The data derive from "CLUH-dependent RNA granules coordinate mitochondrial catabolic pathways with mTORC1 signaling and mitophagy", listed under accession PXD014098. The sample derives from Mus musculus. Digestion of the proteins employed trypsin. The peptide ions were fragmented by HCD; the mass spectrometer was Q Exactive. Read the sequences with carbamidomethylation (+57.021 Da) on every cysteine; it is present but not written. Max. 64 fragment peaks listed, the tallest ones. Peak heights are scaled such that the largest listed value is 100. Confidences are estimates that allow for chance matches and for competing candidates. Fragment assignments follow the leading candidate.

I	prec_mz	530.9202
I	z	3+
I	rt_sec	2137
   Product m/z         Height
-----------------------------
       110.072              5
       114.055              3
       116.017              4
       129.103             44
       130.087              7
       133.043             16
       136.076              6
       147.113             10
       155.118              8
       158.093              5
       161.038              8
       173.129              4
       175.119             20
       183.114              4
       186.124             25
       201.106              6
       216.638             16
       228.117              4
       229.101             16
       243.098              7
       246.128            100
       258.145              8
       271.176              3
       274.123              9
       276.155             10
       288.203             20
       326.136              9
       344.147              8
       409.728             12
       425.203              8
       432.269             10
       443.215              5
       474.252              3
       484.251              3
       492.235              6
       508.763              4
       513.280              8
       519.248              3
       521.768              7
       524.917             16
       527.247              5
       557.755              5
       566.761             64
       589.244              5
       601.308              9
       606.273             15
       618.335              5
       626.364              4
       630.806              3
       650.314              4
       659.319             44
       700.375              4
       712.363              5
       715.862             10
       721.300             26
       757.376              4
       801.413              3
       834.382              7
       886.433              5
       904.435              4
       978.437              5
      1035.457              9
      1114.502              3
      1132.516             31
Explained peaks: 147.113 y1, 276.155 y2, 492.235 y4, 606.273 y5, 721.300 y6, 834.382 y7, 978.437 y9, 1035.457 y10, 1132.516 y11, 566.761 y11²⁺, 630.806 y12²⁺, 659.319 y13²⁺, 715.862 y14²⁺, 274.123 b2, 757.376 b8, 129.103 y1-H2O, 130.087 y1-NH3, 258.145 y2-H2O, 589.244 y5-NH3, 1114.502 y11-H2O, 557.755 y11-H2O²⁺, 650.314 y13-H2O²⁺, 133.043 a1, 246.128 a2, 524.917 prec-H2O³⁺, 186.124 int(GK), 527.247 int(PGGSLD)
Putative peptide: CIGKPGGSLDNSEQ[Deamidated]K (99%)
Mods: deamidation on Q14 | Theoretical neutral mass: 1589.7355 Da | Intensity explained: 65% | Bond coverage: 12 of 14 | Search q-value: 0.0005 | Protein: Mitochondrial import inner membrane translocase subunit Tim13 (Timm13, P62075) | Measured neutral mass: 1589.739 Da | Order taken from the database: G7-S8, S12-E13